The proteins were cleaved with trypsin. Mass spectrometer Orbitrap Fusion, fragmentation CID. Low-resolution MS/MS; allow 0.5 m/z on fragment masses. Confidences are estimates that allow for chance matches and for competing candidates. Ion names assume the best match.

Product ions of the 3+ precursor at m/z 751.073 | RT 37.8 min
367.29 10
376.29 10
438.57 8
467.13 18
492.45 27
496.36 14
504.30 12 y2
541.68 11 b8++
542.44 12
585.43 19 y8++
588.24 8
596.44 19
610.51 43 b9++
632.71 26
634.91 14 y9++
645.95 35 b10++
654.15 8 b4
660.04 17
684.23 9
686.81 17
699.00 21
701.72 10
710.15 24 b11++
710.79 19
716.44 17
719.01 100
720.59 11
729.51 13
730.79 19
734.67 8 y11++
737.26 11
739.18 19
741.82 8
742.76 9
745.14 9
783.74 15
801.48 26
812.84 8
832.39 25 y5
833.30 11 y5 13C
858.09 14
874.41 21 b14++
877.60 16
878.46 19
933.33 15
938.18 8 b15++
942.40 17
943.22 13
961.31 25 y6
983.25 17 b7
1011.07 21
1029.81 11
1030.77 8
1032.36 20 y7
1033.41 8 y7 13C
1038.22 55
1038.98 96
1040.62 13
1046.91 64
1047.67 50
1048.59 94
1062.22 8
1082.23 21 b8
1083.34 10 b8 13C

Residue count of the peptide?
Length: 16 residues.

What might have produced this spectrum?
* (tmt)-TVSHEAEVHAESLQQK(tmt) (confidence 99%)